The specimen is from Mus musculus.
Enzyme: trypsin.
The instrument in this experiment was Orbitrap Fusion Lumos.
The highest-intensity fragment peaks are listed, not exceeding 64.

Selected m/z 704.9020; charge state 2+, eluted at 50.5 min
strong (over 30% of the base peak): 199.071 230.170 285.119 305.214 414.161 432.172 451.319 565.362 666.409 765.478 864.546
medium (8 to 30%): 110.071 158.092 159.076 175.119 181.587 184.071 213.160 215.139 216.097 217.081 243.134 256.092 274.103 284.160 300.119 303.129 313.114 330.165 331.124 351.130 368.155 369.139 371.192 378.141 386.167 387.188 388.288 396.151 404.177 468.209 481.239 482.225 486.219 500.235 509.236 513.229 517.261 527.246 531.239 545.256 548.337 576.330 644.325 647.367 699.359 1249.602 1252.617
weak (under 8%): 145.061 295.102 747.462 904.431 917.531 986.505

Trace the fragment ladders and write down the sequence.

The precursor appears at m/z 704.9020 with charge 2+; its neutral mass is 1407.789 Da.

y ladder (C-terminus first), start = water + proton (19.018):
y1 451.319: +432.301 = K(+304.21)
y2 565.362: +114.043 = N
y3 666.409: +101.047 = T
y4 765.478: +99.069 = V
y5 864.546: +99.068 = V
How far from the last y ion to MH+? 544.25 = unidentified residues

b ladder as read from the N-terminus, with a proton (1.007) as the base:
b2 159.076: +158.069 = a gap consistent with A + S, or G + T
b3 216.097: +57.021 = G
b4 303.129: +87.032 = S
b5 432.172: +129.043 = E
b6 545.256: +113.084 = L/I
b7 644.325: +99.069 = V

Sequence with mass gaps: [158.069]GSELVVTNK[TMTpro]. I and L are not distinguished.

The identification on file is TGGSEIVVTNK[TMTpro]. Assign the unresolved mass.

- TG: calculated 158.069, observed 158.069
Peptide mass: 1407.789 Da (calculated).

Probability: 0.99
Ion assignments: 145.061 int GS | 159.076 b2 | 199.071 int SE-H2O | 213.160 int IV | 215.139 int EI-CO | 216.097 b3 | 217.081 int SE | 243.134 int EI | 256.092 int GSE-H2O | 274.103 int GSE | 285.119 b4-H2O | 303.129 b4 | 305.214 whole tag | 330.165 int SEI | 331.124 int GGSE | 387.188 int GSEI | 404.177 a5 | 414.161 b5-H2O | 432.172 b5 | 451.319 y1 | 517.261 a6 | 527.246 b6-H2O | 545.256 b6 | 548.337 y2-NH3 | 565.362 y2 | 644.325 b7 | 666.409 y3 | 747.462 y4-H2O | 765.478 y4 | 864.546 y5